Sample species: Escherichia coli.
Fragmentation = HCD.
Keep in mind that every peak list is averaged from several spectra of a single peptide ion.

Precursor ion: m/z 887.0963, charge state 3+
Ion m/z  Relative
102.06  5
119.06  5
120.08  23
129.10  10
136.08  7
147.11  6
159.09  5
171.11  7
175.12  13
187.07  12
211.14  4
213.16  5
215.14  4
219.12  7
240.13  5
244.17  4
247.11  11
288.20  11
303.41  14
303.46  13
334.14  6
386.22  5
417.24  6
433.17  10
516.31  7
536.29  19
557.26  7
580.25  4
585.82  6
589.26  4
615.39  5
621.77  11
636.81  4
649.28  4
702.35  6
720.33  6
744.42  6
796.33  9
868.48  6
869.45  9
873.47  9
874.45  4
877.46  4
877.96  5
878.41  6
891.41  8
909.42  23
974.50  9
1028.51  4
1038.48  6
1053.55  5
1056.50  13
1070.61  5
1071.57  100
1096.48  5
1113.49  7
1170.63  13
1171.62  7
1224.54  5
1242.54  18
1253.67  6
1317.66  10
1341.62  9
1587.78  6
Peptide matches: {"LHNM(cam)EDLFGEVM(ox)VPTEEVVEIR": "doubtful, 30%", "(cam)-LHNMEDLFGEVM(ox)VPTEEVVEIR": "doubtful, 25%", "LH(cam)NMEDLFGEVM(ox)VPTEEVVEIR": "doubtful, 25%", "LHNME(cam)DLFGEVM(ox)VPTEEVVEIR": "doubtful, 5%"}
The doubt is over which residue is modified.
Fragment annotation (best match):
102.06 immonium E
120.08 immonium F
175.12 y1+
187.07 int(GE)
219.12 int(VM(ox)-CO)
247.11 int(VM(ox))
288.20 y2+
334.14 int(FGE)
417.24 y3+
433.17 int(GEVM(ox))
516.31 y4+
536.29 y9++
585.82 y10++
615.39 y5+
744.42 y6+
873.47 y7+
974.50 y8+
1053.55 y9-H2O+
1071.57 y9+
1096.48 b9-H2O+
1113.49 b19-NH3++
1170.63 y10+
1171.62 y10+ iso1
1253.67 y11-CH4SO+
1317.66 y11+